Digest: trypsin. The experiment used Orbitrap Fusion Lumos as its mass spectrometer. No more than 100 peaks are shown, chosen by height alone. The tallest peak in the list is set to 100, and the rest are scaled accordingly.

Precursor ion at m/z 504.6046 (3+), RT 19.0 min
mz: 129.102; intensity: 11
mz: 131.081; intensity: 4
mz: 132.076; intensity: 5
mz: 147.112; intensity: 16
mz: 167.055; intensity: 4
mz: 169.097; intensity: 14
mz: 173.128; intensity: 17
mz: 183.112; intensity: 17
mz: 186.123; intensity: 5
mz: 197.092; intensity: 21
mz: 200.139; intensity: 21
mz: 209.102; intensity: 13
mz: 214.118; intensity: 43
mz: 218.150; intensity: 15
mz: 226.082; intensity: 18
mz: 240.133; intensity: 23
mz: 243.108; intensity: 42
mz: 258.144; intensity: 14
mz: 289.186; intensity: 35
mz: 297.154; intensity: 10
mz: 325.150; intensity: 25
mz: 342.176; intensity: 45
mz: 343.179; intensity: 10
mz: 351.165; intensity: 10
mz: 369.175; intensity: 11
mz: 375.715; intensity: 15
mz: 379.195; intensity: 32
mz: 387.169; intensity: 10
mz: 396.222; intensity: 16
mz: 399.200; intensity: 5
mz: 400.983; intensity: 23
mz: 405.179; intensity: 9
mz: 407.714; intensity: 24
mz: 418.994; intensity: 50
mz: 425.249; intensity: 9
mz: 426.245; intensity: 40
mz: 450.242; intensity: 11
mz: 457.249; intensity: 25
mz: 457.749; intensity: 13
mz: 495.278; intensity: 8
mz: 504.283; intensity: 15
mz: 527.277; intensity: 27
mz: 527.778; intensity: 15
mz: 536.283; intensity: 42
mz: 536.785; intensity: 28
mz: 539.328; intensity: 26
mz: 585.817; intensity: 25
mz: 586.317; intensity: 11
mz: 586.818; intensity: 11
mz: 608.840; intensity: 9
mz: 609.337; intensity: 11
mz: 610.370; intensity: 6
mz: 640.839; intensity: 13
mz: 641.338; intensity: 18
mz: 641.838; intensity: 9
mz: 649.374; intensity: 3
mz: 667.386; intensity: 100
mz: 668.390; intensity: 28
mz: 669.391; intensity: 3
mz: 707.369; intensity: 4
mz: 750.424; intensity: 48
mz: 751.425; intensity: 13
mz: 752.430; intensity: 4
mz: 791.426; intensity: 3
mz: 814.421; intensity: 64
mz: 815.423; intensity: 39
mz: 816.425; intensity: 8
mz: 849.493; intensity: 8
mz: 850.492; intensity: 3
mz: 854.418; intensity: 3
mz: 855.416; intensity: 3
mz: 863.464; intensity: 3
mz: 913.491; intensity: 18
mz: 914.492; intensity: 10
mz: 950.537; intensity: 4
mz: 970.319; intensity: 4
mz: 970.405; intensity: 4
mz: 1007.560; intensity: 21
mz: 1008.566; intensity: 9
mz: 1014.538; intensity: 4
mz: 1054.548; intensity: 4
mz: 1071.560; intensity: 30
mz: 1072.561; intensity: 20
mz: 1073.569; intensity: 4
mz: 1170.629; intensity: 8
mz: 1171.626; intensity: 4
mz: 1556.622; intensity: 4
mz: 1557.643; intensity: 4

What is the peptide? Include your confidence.
VNQVGTVM(ox)GAIHAAK, probability 99%

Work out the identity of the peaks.
129.102: y1-H2O
147.112: y1
186.123: a2
197.092: b2-NH3
200.139: y2-H2O
209.102: int. HA
214.118: b2
218.150: y2
240.133: int. VGT-H2O
243.108: int. NQ
258.144: int. VGT
289.186: y3
325.150: b3-NH3
342.176: b3
343.179: b3 iso1
375.715: y8-CH4SO++
399.200: y8-NH3++
405.179: int. GTVM(ox)
407.714: y8++
425.249: y9-CH4SO++
426.245: y4
457.249: y9++
457.749: y9++ iso1
504.283: y11-CH4SO++
527.277: y11-H2O++
527.778: y11-H2O++ iso1
536.283: y11++
536.785: y11++ iso1
539.328: y5
585.817: y12++
586.317: y12++ iso1
586.818: y12++ iso2
610.370: y6
640.839: y13-H2O++
641.338: y13-NH3++
641.838: y13-NH3++ iso1
667.386: y7
668.390: y7 iso1
669.391: y7 iso2
750.424: y8-CH4SO
751.425: y8-CH4SO iso1
752.430: y8-CH4SO iso2
814.421: y8
815.423: y8 iso1
816.425: y8 iso2
849.493: y9-CH4SO
850.492: y9-CH4SO iso1
913.491: y9
914.492: y9 iso1
950.537: y10-CH4SO
1007.560: y11-CH4SO
1008.566: y11-CH4SO iso1
1014.538: y10
1071.560: y11
1072.561: y11 iso1
1073.569: y11 iso2
1170.629: y12
1171.626: y12 iso1

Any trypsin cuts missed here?
Zero missed sites.

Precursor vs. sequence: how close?
Error -0.4 ppm vs. calculated m/z 504.6048.